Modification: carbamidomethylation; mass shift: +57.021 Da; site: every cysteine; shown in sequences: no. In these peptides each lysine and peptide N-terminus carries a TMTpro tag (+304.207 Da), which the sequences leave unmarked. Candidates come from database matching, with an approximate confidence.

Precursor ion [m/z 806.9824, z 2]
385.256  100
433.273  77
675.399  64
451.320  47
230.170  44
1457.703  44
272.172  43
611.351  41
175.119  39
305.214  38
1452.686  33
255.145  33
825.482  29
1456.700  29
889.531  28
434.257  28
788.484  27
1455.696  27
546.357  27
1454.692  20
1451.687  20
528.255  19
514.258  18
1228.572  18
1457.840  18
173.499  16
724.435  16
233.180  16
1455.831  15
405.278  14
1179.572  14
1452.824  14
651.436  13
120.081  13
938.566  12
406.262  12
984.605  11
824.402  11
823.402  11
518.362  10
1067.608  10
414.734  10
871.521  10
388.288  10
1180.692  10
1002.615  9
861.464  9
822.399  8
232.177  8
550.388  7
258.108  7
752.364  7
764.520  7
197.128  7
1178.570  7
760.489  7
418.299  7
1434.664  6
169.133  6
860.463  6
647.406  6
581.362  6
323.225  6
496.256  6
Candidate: QIEITICK
Estimated confidence: secure
Alternative assignments: none found
Calculated mass: 1611.9515 Da
Intensity explained: 38%
Bond coverage: 7 of 7
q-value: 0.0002
Measured neutral mass: 1611.950 Da
Order not shown by the fragments: none
Annotated peaks:
305.214: cleaved tag
405.278: a1
433.273: b1
451.320: y1
518.362: a2
546.357: b2
611.351: y2
647.406: a3
675.399: b3
724.435: y3
760.489: a4
788.484: b4
825.482: y4
871.521: b5-H2O
889.531: b5
938.566: y5
984.605: b6-H2O
1002.615: b6
1067.608: y6
1180.692: y7

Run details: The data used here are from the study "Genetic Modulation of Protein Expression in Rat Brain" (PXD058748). This sample is of Rattus norvegicus origin. The sample: material: whole brain. The enzyme used for digestion was trypsin. Instrument: Orbitrap Fusion (fragmentation by HCD).